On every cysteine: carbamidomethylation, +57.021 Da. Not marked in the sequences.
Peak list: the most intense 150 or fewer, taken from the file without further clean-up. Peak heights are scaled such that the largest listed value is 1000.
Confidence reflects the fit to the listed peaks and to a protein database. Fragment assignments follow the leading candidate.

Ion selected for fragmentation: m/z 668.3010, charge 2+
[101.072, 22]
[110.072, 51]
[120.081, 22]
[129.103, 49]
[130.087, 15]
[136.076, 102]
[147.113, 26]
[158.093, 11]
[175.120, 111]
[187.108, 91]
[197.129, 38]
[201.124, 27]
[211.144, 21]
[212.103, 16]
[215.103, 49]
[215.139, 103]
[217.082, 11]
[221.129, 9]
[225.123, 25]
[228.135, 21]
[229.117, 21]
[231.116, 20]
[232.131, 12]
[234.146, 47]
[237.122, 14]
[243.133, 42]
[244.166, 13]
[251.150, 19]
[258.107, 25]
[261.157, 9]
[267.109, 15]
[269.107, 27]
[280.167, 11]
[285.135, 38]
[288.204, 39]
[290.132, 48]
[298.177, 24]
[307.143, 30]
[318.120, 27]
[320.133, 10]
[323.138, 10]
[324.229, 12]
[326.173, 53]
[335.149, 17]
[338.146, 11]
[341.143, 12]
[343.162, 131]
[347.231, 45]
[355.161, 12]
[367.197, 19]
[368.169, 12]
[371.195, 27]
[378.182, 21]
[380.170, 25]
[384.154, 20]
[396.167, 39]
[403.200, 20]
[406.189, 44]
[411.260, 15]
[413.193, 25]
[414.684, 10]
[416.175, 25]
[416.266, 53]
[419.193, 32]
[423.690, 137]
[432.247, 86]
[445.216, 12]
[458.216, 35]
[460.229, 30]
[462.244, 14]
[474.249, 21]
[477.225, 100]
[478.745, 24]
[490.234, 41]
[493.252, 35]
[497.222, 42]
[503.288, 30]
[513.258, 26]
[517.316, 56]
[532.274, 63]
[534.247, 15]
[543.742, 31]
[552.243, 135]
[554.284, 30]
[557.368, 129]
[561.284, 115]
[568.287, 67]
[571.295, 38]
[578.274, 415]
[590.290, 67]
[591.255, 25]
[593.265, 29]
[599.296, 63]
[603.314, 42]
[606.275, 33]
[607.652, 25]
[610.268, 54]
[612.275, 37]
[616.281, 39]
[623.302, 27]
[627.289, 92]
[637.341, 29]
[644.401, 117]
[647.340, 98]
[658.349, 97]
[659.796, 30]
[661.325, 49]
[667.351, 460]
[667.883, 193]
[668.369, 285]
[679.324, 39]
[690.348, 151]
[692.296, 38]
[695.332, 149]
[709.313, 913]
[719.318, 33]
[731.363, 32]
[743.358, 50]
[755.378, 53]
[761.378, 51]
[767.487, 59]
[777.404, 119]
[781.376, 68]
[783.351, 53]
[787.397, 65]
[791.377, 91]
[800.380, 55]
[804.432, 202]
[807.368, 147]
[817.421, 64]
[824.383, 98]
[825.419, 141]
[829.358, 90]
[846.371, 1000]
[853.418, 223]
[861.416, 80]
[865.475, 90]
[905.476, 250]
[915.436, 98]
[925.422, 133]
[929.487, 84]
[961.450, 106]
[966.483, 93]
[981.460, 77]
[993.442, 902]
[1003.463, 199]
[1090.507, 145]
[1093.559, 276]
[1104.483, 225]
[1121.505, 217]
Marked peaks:
y1 +R 175.120
y2 +C 335.149
y3 +A 406.189
y4 +A 477.225
y5 +T 578.274
y6 +M 709.313
y6++ 355.161
y7 +H 846.371
y7++ 423.690
y8 +F 993.442
y8++ 497.222
y9 +Q 1121.505
b2 +DV 215.103
b3 +Q 343.162
b4 +F 490.234
b5 +H 627.289
y1-NH3 158.093
y2-NH3 318.120
y7-H2O++ 414.684
y9-NH3 1104.483
y9-H2O++ 552.243
b5-NH3 610.268
a2 187.108
a5 599.296
internal VQ 228.135
internal HM 269.107
internal FH 285.135
internal QFH 413.193
internal FHM 416.175
imm. Q 101.072
imm. H 110.072
imm. F 120.081
Best candidate: DVQFHMTAACR (0.99)
Modifications: only the fixed ones
Molecular formula: C55H86N18O17S2
Theoretical neutral mass: 1334.5860 Da
Mass error: +1.1 ppm
Share of listed intensity explained: 40%
Protein match: Transmembrane protein (TGRH88_029050, A0A7J6K800)
Residues: 145-155
Taxon: Toxoplasma gondii

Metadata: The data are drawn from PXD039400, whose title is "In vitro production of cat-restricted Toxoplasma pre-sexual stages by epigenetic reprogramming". Species in the dataset: Homo sapiens and Toxoplasma gondii RH. Sample details: strain: RH AP2XII-1 mAID / AP2XI-2 mAID; material: infected human foreskin fibroblast cells; genotype: AP2XII-1 and AP2XI-2 conditional double knockdown (auxin-inducible degron); treatment: indole-3-acetic acid (AP2 depletion); time: 48 h; medium: DMEM with 10% fetal bovine serum. Digestion: trypsin. The experiment used Q Exactive HF as its mass spectrometer.